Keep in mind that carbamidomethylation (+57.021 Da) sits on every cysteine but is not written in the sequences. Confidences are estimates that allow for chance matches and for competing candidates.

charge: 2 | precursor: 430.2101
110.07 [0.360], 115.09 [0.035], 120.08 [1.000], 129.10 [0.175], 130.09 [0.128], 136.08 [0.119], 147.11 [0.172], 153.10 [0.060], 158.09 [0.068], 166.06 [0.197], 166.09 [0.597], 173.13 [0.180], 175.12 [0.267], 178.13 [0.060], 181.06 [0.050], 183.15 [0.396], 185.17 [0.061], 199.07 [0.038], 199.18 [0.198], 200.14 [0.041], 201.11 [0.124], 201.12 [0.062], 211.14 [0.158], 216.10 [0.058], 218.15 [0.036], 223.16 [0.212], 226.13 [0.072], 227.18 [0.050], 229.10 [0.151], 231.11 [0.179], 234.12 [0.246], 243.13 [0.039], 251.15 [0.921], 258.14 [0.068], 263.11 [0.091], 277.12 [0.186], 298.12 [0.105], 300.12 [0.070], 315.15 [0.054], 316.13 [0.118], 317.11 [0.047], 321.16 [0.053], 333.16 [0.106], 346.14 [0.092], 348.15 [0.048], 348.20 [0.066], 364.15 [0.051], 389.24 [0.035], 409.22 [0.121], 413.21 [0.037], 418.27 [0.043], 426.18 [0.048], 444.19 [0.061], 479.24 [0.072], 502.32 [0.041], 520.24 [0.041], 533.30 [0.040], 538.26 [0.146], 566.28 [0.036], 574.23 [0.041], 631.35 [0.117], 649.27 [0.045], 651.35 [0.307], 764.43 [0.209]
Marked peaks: {"166.09": "y1", "251.15": "b2", "348.20": "b3", "479.24": "b4", "566.28": "b5", "277.12": "y2-NH3", "364.15": "y3-NH3", "223.16": "a2", "298.12": "int. PMS-H2O", "316.13": "int. PMS", "444.19": "int. PMSQ", "110.07": "imm. H", "120.08": "imm. F"}
Peptide: LHPMSQF, high, 95%
PTMs: none
Chemical formula: C39H58N10O10S
Calculated mass: 858.4058 Da
Explained intensity: 42%
Bonds covered: 5 of 6
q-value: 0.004
Peptide ends: one end was not made by the enzyme

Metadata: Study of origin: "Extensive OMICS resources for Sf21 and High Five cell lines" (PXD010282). The study covers Spodoptera frugiperda and Trichoplusia ni. The proteins were cleaved with trypsin. Multiply charged fragments may be listed at their singly charged m/z, since the data were charge-deconvoluted.